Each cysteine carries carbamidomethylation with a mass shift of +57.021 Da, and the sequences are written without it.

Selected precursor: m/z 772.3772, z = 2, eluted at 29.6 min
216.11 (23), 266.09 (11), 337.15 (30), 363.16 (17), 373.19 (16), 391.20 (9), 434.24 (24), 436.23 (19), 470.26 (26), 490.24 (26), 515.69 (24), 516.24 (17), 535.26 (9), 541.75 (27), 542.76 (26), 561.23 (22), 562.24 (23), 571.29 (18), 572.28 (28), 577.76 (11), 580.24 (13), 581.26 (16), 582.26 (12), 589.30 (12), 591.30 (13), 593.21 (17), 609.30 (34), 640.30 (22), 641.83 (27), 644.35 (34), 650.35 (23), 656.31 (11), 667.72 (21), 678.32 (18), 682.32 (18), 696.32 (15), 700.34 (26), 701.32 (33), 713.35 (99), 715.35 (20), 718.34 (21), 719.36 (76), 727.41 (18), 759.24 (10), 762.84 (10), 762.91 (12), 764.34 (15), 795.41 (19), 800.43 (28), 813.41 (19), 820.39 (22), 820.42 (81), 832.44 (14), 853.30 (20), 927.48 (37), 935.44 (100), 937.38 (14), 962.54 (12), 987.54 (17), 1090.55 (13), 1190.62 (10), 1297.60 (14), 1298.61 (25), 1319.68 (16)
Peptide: VFSGAFN[+0.9840]TPSSTTAR
Confidence: fairly high, 85%
PTMs: deamidation on N7; Precursor error: +5.4 ppm; Bonds covered: 6 of 14; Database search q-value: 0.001; Residues whose order the peaks leave open: V1-F2, S3-G4, A5-F6, P9-T13, A14-R15
Ion assignments:
mz,ion
373.19,b4-H2O+
391.20,b4+
591.30,b6-H2O+
609.30,b6+
640.30,y13-H2O++
719.36,y7+
820.42,y8+
935.44,y9+
1297.60,y13+
1298.61,b13+

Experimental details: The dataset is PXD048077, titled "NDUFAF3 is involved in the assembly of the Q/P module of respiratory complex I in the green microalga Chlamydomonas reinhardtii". The sample derives from Chlamydomonas reinhardtii. Conditions of this sample: material: purified mitochondria; extract: immunoprecipitation eluate. Peptides were generated by digestion with trypsin. Instrument | Q Exactive.